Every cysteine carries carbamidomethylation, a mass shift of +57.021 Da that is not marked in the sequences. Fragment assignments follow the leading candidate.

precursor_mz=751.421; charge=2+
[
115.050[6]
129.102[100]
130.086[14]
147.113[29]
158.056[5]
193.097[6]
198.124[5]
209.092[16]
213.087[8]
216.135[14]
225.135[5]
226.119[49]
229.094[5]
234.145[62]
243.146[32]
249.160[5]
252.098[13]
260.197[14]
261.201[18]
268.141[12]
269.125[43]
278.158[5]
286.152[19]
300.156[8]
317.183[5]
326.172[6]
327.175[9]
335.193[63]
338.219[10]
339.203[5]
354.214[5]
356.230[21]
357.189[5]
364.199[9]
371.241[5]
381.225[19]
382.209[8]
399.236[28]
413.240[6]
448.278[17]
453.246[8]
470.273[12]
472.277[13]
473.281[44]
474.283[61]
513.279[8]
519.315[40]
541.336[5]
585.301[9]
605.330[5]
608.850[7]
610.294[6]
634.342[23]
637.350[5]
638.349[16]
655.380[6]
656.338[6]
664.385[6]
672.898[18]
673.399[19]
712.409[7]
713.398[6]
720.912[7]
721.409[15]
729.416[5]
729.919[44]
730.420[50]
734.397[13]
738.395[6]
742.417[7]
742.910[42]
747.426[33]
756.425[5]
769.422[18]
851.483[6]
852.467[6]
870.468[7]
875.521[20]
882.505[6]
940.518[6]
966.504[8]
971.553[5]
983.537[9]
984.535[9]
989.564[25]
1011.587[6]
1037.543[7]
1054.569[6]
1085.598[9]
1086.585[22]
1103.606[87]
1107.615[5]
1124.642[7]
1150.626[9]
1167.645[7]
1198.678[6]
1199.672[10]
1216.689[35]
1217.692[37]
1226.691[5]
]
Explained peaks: {"129.102": "y1-18", "130.086": "y1-17", "147.113": "y1", "216.135": "y2-18", "229.094": "internal NN", "234.145": "y2", "243.146": "internal NK", "300.156": "internal LDA", "317.183": "y3-18", "335.193": "y3", "356.230": "internal KIN", "357.189": "internal NNK", "413.240": "internal LDAL", "448.278": "y4", "470.273": "internal KINN", "519.315": "y5", "608.850": "y11(2+)", "634.342": "y6", "664.385": "y12-17(2+)", "672.898": "y12(2+)", "673.399": "y12(2+) iso1", "729.416": "y7-18", "742.417": "precursor-18(2+)", "742.910": "precursor-17(2+)", "747.426": "y7", "875.521": "y8", "971.553": "y9-18", "989.564": "y9", "1085.598": "y10-18", "1086.585": "y10-17", "1103.606": "y10", "1167.645": "b10", "1198.678": "y11-18", "1199.672": "y11-17", "1216.689": "y11", "1217.692": "y11 iso1"}
Call: [Acetyl]-N[Deamidated]KINNKLDALTSK
Probability correct: 90%
Mods: acetylation on the N-terminus and deamidation on N1 | Bonds covered: 12 of 12

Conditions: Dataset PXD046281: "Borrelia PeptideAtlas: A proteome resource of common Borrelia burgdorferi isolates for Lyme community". Taxonomy: Borreliella burgdorferi. Recorded for this sample: run type: fraction series; strain: B31-5A4; extract: total proteome, high pH reversed-phase fractionation; fraction: fraction 13.